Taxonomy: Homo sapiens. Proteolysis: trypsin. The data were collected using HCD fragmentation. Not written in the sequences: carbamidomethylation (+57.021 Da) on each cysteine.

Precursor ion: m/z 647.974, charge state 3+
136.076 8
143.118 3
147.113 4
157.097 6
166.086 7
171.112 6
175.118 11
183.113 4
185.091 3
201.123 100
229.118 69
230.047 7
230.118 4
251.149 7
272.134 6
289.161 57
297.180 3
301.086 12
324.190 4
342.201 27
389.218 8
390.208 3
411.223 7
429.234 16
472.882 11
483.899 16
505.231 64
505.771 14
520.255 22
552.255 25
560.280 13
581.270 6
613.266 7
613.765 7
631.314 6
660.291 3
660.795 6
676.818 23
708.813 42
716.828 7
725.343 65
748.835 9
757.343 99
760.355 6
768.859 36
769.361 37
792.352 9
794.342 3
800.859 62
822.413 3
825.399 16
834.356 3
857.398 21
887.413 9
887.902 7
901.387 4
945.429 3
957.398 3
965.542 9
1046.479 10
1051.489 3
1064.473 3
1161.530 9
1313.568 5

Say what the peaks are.
175.118	y1 +R
289.161	y2 +N
552.255	y9²⁺
660.291	y11²⁺ +TD
708.813	y12²⁺ +P
757.343	y13²⁺ +P
800.859	y14²⁺ +S
857.398	y15²⁺ +L
229.118	b2 +DL
342.201	b3 +L
429.234	b4 +S
272.134	y2-NH3
769.361	y7-CH4SO
520.255	y9-CH4SO²⁺
676.818	y12-CH4SO²⁺
725.343	y13-CH4SO²⁺
748.835	y13-NH3²⁺
768.859	y14-CH4SO²⁺
792.352	y14-NH3²⁺
825.399	y15-CH4SO²⁺
324.190	b3-H2O
411.223	b4-H2O
201.123	a2
157.097	internal-SP-CO
185.091	internal-SP

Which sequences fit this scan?
1) DLLSPPTDNRPGQM[Oxidation]DNR (confidence 99%)

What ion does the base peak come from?
m/z 201.123 is due to a2, that is, the first 2 residues (DL), charge 1+, minus CO.

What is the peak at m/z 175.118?
m/z: 175.118 | Ion: y1 | Description: the last residue (R), charge 1+

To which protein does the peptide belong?
Lysine-specific demethylase 2B (KDM2B, Q8NHM5), residues 1193 to 1209.

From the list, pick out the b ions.
b2, b3 and b4.